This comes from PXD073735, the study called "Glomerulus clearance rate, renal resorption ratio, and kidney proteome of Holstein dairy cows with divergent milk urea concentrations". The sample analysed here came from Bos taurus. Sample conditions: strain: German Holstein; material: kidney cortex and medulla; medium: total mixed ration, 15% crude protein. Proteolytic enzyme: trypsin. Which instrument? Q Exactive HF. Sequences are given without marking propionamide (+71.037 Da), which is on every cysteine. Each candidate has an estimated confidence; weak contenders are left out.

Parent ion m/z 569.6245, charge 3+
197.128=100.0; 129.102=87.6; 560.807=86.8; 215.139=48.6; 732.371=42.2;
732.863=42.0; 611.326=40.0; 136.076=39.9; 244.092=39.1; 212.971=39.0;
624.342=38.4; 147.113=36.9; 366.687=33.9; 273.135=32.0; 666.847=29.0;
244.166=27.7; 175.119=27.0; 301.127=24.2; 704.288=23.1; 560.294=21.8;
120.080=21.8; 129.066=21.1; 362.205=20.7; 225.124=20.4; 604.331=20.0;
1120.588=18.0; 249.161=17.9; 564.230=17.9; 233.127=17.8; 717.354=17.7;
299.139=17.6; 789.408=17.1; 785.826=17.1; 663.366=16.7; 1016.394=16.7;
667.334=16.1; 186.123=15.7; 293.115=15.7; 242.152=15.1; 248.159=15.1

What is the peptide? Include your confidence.
EIDQTPYKQEINTK [0.99]

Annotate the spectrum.
y_1+ at 147.11, y_2+ at 248.16, y_3+ at 362.21, y_5+ at 604.33, y_9+ at 1120.59, y_9++ at 560.81, y_10++ at 611.33, y_12++ at 732.86, y_13++ at 789.41, y_1-H2O+ at 129.10, y_11-NH3++ at 666.85, b_2-H2O+ at 225.12, a_2+ at 215.14, immonium Y at 136.08

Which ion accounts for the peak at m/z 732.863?
Peak at m/z 732.863, assigned y_12++: the last 12 residues (DQTPYKQEINTK), charge 2+.

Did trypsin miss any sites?
Count: 1. Location: after K8.

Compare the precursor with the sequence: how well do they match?
A theoretical m/z of 569.6247 puts the error at -0.4 ppm.